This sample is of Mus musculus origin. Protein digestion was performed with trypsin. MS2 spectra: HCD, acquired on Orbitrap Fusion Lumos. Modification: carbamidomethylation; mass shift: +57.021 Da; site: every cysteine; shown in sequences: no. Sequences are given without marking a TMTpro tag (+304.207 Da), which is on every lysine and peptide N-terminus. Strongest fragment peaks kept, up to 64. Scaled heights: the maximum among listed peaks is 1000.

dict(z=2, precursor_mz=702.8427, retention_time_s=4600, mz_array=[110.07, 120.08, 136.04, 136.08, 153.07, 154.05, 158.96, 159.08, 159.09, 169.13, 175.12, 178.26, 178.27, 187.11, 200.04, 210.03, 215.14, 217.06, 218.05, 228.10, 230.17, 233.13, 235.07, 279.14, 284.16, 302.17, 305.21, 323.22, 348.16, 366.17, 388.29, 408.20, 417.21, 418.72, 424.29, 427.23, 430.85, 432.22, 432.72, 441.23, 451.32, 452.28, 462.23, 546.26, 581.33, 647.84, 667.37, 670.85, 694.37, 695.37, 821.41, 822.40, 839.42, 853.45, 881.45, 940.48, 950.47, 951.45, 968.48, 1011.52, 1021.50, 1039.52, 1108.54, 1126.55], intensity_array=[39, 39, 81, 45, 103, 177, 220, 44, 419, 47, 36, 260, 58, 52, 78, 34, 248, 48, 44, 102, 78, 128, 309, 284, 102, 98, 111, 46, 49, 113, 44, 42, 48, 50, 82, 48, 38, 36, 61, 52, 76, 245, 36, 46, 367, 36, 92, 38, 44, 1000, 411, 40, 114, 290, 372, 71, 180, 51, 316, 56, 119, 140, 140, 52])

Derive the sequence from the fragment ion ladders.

The precursor, m/z 702.8427 with charge state 2+, has neutral mass 1403.671 Da.

b ladder (N-terminus first), start = proton (1.007):
b1 452.28: +451.27 = F with the terminal +304.21
b2 581.33: +129.05 = E
b3 695.37: +114.04 = N
b4 881.45: +186.08 = W
b5 968.48: +87.03 = S
b6 1039.52: +71.04 = A
b7 1126.55: +87.03 = S
From the final b ion to the whole peptide (MH+ minus water): 260.12 = a gap that may be L/I + M(+15.99), or P + Y (this step gives no order)

That gives FENWSAS(260.12 Da); these steps do not settle the rest.

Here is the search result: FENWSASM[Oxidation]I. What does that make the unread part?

- M[Oxidation]I: calculated 260.119, observed 260.12
Total: 1403.672 Da calculated, 1403.671 Da from the precursor.

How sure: very strong, 99%
Labelled peaks: 120.08 [imm. F]; 159.08 [internal SA]; 159.09 [imm. W]; 215.14 [y2-CH4SO+]; 217.06 [internal SM[Oxidation]-H2O]; 235.07 [internal SM[Oxidation]]; 279.14 [y2+]; 302.17 [y3-CH4SO+]; 305.21 [tag ion]; 348.16 [y3-H2O+]; 366.17 [y3+]; 424.29 [a1+]; 452.28 [b1+]; 581.33 [b2+]; 667.37 [a3+]; 670.85 [precursor-CH4SO++]; 695.37 [b3+]; 853.45 [a4+]; 881.45 [b4+]; 940.48 [a5+]; 950.47 [b5-H2O+]; 951.45 [b5-NH3+]; 968.48 [b5+]; 1011.52 [a6+]; 1021.50 [b6-H2O+]; 1039.52 [b6+]; 1108.54 [b7-H2O+]; 1126.55 [b7+]